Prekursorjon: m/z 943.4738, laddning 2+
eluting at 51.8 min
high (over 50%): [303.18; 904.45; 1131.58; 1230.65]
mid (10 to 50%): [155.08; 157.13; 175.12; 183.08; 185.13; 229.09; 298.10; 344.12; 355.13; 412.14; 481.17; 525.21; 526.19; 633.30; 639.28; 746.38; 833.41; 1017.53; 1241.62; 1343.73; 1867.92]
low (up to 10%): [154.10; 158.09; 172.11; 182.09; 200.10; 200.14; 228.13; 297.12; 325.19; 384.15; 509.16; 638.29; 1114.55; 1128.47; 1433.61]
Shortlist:
* QADGGNIVNIASIGGTN(deam)GAR: almost certain
Modified residues: deamidation on N17; Chemical formula: C76H128N26O30; Calculated monoisotopic mass: 1884.9290 Da; Explained intensity: 89%; Bond coverage: 11 of 19; Observed mass: 1884.933 Da
Peak identities: 303.18 [y3] | 1131.58 [y12] | 1230.65 [y13] | 904.45 [y10] | 633.30 [y7] | 526.19 [b6-NH3] | 639.28 [b7-NH3] | 833.41 [y9] | 1017.53 [y11] | 175.12 [y1] | 344.12 [internal DGGN] | 412.14 [b5-NH3] | 746.38 [y8] | 1343.73 [y14] | 229.09 [internal GGN] | 355.13 [b4-NH3] | 525.21 [b6-H2O] | 183.08 [b2-NH3] | 157.13 [internal IA-CO] | 298.10 [b3-NH3] | 185.13 [internal IA] | 158.09 [y1-NH3] | 172.11 [a2] | 638.29 [b7-H2O] | 1114.55 [y12-NH3] | 200.14 [internal NI-CO] | 297.12 [b3-H2O] | 182.09 [b2-H2O] | 200.10 [b2] | 228.13 [internal NI]

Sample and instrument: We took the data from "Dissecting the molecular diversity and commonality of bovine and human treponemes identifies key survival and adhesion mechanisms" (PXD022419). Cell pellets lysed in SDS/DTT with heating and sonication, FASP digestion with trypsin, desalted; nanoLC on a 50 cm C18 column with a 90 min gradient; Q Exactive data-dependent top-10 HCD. Sample conditions: material: cell pellet. Digestion was done with trypsin. Instrument = Q Exactive.